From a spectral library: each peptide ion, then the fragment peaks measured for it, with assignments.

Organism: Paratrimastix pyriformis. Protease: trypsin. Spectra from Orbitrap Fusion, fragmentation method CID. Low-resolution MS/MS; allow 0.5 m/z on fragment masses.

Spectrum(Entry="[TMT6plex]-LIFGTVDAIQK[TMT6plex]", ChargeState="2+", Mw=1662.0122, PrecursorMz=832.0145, peaks=[(1509.16, 25), (1508.08, 48), (1506.98, 15), (1506.05, 14), (1505.09, 9), (1490.97, 7), (1434.03, 14), (1321.86, 6, "y10 13C"), (1320.93, 50, "y10"), (1305.88, 7), (1287.81, 24, "b10"), (1208.79, 9, "y9 13C"), (1207.86, 91, "y9"), (1159.81, 28, "b9"), (1061.49, 6, "y8 13C"), (1060.66, 67, "y8"), (1046.66, 24, "b8"), (1043.57, 5), (1042.60, 5, "y8-H2O"), (1003.86, 16), (977.26, 5), (975.66, 95, "b7"), (965.16, 8), (957.60, 5, "b7-H2O"), (945.04, 7), (902.58, 16, "y6"), (860.68, 20, "b6"), (842.63, 11, "b6-H2O"), (823.08, 54, "p-H2O 2+"), (820.30, 32), (816.50, 5), (815.53, 4), (814.21, 13), (810.72, 10), (809.61, 11), (804.93, 7), (803.49, 43, "y5"), (801.10, 5), (761.51, 31, "b5"), (758.93, 5), (754.81, 10), (753.80, 9), (744.48, 5), (743.48, 8, "b5-H2O"), (719.40, 5), (718.46, 5), (717.34, 7), (689.51, 11, "y4 13C"), (688.39, 100, "y4"), (660.32, 14, "b4"), (619.33, 8), (617.42, 14, "y3"), (603.42, 41, "b3"), (575.42, 10, "a3"), (548.20, 5), (504.32, 30, "y2"), (487.38, 6, "y2-NH3"), (457.32, 5, "b2 13C"), (456.35, 61, "b2"), (455.66, 4), (428.34, 11, "a2"), (376.29, 27, "y1"), (343.26, 54, "b1"), (315.37, 20, "a1")])
How sure: confident

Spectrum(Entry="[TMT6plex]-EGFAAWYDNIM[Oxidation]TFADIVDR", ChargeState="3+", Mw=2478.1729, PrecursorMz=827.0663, peaks=[(1397.68, 31, "b10 13C"), (1396.62, 30, "b10"), (1285.49, 17), (1162.65, 16), (1095.73, 47, "b17 2+"), (1087.17, 22), (1084.58, 39, "y9 13C"), (1083.67, 59, "y9"), (1065.38, 23), (1061.86, 17), (1056.17, 17), (1054.39, 30, "b7"), (1052.39, 18), (1050.53, 18), (1046.57, 41), (1045.76, 21), (1023.75, 15), (990.00, 36), (980.71, 17, "b15-H2O 2+"), (952.16, 39), (937.50, 29, "y8 13C"), (936.53, 45, "y8"), (933.11, 24), (932.08, 53, "b14 2+"), (918.31, 17), (911.61, 45), (892.47, 43, "b6 13C"), (891.43, 91, "b6"), (887.55, 46, "b13-H2O 2+ or y14 2+"), (863.29, 16), (818.41, 24, "y7-NH3"), (815.73, 75), (814.03, 37, "b12-H2O 2+"), (812.47, 18), (810.02, 15), (809.20, 45), (804.17, 25), (800.87, 42), (796.61, 18), (795.02, 25, "y13 2+"), (789.60, 43), (784.60, 18), (772.67, 52, "b11 2+"), (765.20, 16), (764.24, 35), (713.48, 26, "y12 2+"), (707.14, 26), (706.32, 23, "b5 13C"), (705.33, 58, "b5"), (699.54, 100), (698.80, 88, "b10 2+"), (689.29, 21, "y6 13C"), (688.32, 50, "y6"), (671.23, 17), (642.93, 16), (634.31, 27, "b4"), (617.43, 82, "y5"), (578.15, 31), (563.30, 19, "b3"), (534.40, 22), (533.67, 25), (502.28, 29, "y4"), (389.08, 37, "y3"), (290.23, 44, "y2")])
How sure: confident

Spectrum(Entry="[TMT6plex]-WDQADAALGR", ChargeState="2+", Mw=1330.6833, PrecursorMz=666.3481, peaks=[(1177.69, 10), (1176.63, 42), (1175.59, 9), (1174.73, 12), (1173.69, 9), (1157.74, 9, "b9"), (1102.63, 14), (1100.66, 9, "b8"), (1043.72, 34), (1003.74, 7), (987.59, 24, "b7"), (956.56, 7), (932.72, 5), (916.57, 29, "y9 or b6"), (915.45, 5), (876.51, 9), (875.46, 16), (852.34, 6), (846.94, 5), (846.11, 7), (845.37, 100, "b5"), (818.52, 5), (802.23, 7, "y8 13C"), (801.39, 47, "y8"), (784.54, 10, "y8-NH3"), (783.35, 7, "y8-H2O"), (730.24, 7, "b4"), (659.28, 5), (658.04, 12), (657.30, 47, "p-H2O 2+"), (655.06, 4), (654.23, 5), (650.48, 13), (648.29, 5), (645.34, 13), (644.37, 11), (641.07, 4), (635.88, 6), (631.03, 6), (623.66, 5), (602.36, 11, "y6"), (600.53, 4), (594.48, 4), (574.24, 6), (544.35, 5), (542.15, 4), (531.33, 68, "b2"), (525.59, 10), (513.31, 5, "b2-H2O"), (488.29, 6, "y5 13C"), (487.29, 97, "y5"), (486.64, 4), (457.39, 4), (456.34, 11), (416.31, 9, "y4 or b1"), (388.13, 7), (376.40, 10), (344.26, 7), (343.29, 6), (330.31, 4), (329.24, 6), (328.25, 4), (289.25, 18), (230.32, 12)])
How sure: confident

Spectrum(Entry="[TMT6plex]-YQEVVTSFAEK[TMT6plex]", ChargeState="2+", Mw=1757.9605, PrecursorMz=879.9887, peaks=[(1605.86, 5), (1605.03, 35), (1604.00, 40), (1603.01, 43), (1601.95, 20), (1601.02, 11), (1586.96, 8), (1586.00, 4), (1529.94, 24), (1401.91, 13), (1384.81, 7, "b10 13C"), (1383.82, 46, "b10"), (1366.98, 51), (1349.83, 12, "y10-NH3"), (1254.81, 26, "b9"), (1239.67, 4, "y9 13C"), (1238.84, 39, "y9"), (1183.70, 9, "b8"), (1165.69, 25, "b8-H2O"), (1155.79, 5, "a8"), (1109.95, 70), (1036.76, 18), (1018.72, 21, "b7-H2O"), (1010.76, 100, "y7"), (1008.38, 5), (1002.29, 15), (950.40, 8, "b6 13C"), (949.48, 31, "b6"), (931.46, 7, "b6-H2O"), (921.55, 8, "a6"), (912.71, 6, "y6 13C"), (911.54, 92, "y6"), (905.57, 6), (871.04, 79, "p-H2O 2+"), (867.57, 5), (865.35, 5), (862.19, 9), (858.82, 7), (857.97, 21), (857.11, 5), (849.57, 11, "b5 13C"), (848.50, 87, "b5"), (830.99, 5), (820.44, 6, "a5"), (811.53, 7, "y5 13C"), (810.52, 52, "y5"), (802.85, 9), (801.86, 14), (792.44, 7, "y5-H2O"), (774.10, 5), (750.71, 10), (749.43, 100, "b4"), (724.35, 5, "y4 13C"), (723.41, 32, "y4"), (721.47, 16, "a4"), (650.34, 87, "b3"), (622.24, 16, "a3"), (576.34, 32, "y3"), (521.32, 29, "b2"), (505.37, 26, "y2"), (487.34, 5, "y2-H2O"), (393.23, 28, "b1"), (376.32, 44, "y1"), (365.29, 10, "a1")])
How sure: confident